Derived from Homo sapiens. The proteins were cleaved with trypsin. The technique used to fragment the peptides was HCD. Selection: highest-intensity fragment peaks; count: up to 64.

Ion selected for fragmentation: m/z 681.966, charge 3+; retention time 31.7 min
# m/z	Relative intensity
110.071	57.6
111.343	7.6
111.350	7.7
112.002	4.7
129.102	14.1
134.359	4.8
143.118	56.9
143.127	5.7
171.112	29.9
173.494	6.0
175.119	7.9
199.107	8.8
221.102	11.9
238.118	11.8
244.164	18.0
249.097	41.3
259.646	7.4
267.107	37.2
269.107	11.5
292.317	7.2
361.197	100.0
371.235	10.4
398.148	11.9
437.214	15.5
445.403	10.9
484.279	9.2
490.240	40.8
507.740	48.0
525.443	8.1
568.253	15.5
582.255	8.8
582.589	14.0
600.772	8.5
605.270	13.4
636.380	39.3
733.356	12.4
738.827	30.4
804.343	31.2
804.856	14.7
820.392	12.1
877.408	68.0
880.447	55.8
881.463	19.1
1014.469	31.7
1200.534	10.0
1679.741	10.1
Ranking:
1. AVEHMFEGEHGSKDEWR - 99%
Modifications: none | Elemental formula: C88H126N26O29S | Theoretical neutral mass: 2042.8905 Da | Share of listed intensity explained: 71% | Stretches of unproven order: A1-V2, F6-E7, G8-E9
Marked peaks: 110.071 (immonium H), 143.118 (a2), 171.112 (b2), 175.119 (y1), 249.097 (internal-EH-H2O), 267.107 (internal-EH), 269.107 (internal-HM), 361.197 (y2), 398.148 (internal-EHM), 437.214 (b4), 490.240 (y3), 507.740 (y8 2+), 568.253 (b5), 582.255 (y14 3+), 582.589 (y14 3+ iso1), 600.772 (y10 2+), 605.270 (y4), 733.356 (y5), 738.827 (y12 2+), 804.343 (y13 2+), 820.392 (y6), 877.408 (y7), 1014.469 (y8), 1200.534 (y10)